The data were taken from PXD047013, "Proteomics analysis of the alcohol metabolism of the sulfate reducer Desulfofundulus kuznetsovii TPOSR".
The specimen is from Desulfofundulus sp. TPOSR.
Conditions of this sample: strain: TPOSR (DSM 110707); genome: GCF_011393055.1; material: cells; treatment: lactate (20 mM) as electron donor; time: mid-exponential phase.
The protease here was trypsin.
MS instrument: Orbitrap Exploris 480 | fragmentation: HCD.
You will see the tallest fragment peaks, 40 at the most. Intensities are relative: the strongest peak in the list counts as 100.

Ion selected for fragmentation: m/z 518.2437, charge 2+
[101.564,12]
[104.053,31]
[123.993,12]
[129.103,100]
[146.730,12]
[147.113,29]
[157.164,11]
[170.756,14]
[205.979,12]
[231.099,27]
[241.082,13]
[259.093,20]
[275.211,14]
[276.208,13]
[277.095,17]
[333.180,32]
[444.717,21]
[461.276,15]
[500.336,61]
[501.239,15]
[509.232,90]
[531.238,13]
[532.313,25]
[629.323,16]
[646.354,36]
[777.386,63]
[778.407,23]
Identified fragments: 147.113 is y1 +K, 333.180 is y3 +GE, 461.276 is y4 +K, 532.313 is y5 +A, 646.354 is y6 +N, 777.386 is y7 +M, 259.093 is b2 +EE, 129.103 is y1-H2O, 629.323 is y6-NH3, 444.717 is y8-H2O++, 241.082 is b2-H2O, 231.099 is a2, 509.232 is p-H2O++, 104.053 is M immonium
Sequence: EEMNAKGEK (prob. 0.99)
PTMs: none; Molecular formula: C41H70N12O17S; Calculated monoisotopic mass: 1034.4703 Da; Mass error: +2.5 ppm; Matched intensity: 69%; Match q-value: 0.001